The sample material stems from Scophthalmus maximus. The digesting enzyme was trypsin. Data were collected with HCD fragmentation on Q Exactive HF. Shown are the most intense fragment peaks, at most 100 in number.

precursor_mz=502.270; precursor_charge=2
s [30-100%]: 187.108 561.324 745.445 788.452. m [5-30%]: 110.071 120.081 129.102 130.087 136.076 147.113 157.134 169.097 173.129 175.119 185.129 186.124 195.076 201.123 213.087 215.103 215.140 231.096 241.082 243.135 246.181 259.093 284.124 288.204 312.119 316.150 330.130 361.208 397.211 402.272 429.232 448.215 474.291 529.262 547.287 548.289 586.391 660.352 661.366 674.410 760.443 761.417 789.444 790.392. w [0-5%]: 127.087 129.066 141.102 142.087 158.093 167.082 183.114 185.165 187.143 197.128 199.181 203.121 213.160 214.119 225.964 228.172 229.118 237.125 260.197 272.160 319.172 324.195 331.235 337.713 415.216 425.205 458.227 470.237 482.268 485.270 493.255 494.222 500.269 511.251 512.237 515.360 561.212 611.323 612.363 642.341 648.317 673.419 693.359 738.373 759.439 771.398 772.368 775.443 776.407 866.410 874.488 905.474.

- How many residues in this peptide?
  Its length is 9 residues.

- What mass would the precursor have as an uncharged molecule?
  In daltons, 1002.525, from (m/z − 1.00728) × 2.

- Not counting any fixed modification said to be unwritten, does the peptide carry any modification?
  Modifications to report: none.

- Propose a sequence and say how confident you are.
  - EEALSIDVK (prob. 0.99)

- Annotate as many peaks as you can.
  y1-H2O 129.102
y1-NH3 130.087
y1 147.113
y2-H2O 228.172
a2 231.096
b2-H2O 241.082
y2 246.181
b2 259.093
y5-H2O(2+) 272.160
b3-H2O 312.119
internal SID 316.150
b3 330.130
y3 361.208
internal SIDV 415.216
b4-H2O 425.205
y8-NH3(2+) 429.232
y4 474.291
b5-H2O 512.237
y5 561.324
y6 674.410
y7 745.445
y8 874.488
Likely interfering peptide: EIVLVEGSR, charge 2, m/z 501.29; its peaks: y1 175.119, b2 243.135, y3 319.172, y4 448.215, y5 547.287, y7 759.439